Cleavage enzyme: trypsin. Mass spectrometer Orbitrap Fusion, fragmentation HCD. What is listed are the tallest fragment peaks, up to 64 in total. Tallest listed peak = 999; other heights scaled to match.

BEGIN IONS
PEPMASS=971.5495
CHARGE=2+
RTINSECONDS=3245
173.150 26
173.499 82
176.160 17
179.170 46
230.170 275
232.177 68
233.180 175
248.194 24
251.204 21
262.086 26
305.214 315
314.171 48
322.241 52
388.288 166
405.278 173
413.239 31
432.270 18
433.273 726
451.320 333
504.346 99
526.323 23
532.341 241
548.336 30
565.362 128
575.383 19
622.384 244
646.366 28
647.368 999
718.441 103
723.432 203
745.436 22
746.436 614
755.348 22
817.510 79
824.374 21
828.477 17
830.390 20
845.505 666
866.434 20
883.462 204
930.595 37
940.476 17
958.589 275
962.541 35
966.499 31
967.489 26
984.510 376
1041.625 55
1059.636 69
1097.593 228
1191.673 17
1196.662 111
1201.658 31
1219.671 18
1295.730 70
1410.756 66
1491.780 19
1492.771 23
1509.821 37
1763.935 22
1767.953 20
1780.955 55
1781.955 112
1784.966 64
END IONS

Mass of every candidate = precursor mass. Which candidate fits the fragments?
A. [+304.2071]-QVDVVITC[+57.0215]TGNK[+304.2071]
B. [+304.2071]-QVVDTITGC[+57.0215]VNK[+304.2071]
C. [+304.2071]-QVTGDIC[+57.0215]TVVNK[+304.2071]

The answer is A, [+304.2071]-QVDVVITC[+57.0215]TGNK[+304.2071].

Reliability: 0.99
Fragment annotation:
mz,ion
451.320,y1
565.362,y2
622.384,y3
723.432,y4
883.462,y5
984.510,y6
1097.593,y7
1196.662,y8
1295.730,y9
1410.756,y10
1509.821,y11
433.273,b1
532.341,b2
647.368,b3
746.436,b4
845.505,b5
958.589,b6
1059.636,b7
1219.671,b8
1491.780,b11
548.336,y2-NH3
866.434,y5-NH3
966.499,y6-H2O
967.489,y6-NH3
828.477,b5-NH3
1041.625,b7-H2O
1201.658,b8-H2O
405.278,a1
504.346,a2
718.441,a4
817.510,a5
930.595,a6
1191.673,a8
962.541,prec-H2O++
262.086,internal TC[+57.0215]
314.171,internal VDV
413.239,internal VDVV
305.214,intact tag
1492.771,b11 13C